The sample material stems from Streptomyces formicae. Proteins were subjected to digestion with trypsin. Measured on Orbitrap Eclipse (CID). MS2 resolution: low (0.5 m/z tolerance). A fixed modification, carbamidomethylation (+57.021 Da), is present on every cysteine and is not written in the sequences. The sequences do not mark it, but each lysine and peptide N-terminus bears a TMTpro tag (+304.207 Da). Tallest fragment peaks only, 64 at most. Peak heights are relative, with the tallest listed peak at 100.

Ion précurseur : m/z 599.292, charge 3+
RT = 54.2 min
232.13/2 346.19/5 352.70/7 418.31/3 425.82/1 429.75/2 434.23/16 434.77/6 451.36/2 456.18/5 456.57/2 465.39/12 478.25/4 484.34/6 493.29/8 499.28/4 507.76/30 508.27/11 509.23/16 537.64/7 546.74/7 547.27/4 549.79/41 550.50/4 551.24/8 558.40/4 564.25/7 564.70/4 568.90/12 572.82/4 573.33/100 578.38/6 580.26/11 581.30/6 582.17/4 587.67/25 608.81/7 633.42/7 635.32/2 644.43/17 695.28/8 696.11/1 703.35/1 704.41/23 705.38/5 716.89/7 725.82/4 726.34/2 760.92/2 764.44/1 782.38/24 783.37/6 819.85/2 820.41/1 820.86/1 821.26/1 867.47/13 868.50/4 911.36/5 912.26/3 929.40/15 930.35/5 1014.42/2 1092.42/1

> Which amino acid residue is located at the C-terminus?
Arginine (R)

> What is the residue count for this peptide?
It has 13 residues.

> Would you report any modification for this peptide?
Yes, the following: oxidation on M6.

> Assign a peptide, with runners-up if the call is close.
LTNAYM[+15.9949]SDAYNGR
Assignment confidence: 0.99
Close rivals: none close

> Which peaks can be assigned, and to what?
232.13	y2
346.19	y3
418.31	b1
434.23	b5 2+
456.18	y8-H2O 2+
465.39	y8 2+
507.76	b6 2+
509.23	y4
546.74	y9 2+
551.24	b7 2+
573.33	y10-H2O 2+
580.26	y5
608.81	b8 2+
633.42	b3
635.32	b9-H2O 2+
644.43	b9 2+
695.28	y6
696.11	y6 13C
704.41	b4
705.38	b4 13C
716.89	b10-H2O 2+
725.82	b10 2+
782.38	y7
783.37	y7 13C
867.47	b5
868.50	b5 13C
911.36	y8-H2O
912.26	y8-H2O 13C
929.40	y8
930.35	y8 13C
1092.42	y9

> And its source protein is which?
Oligopeptide ABC transporter, periplasmic oligopeptide-binding protein OppA (KY5_5630, A0A291QGG7), residues 562 to 574.

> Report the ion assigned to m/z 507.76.
Ion: b6 2+. m/z: 507.76. Corresponds to the first 6 residues (LTNAYM), charge 2+.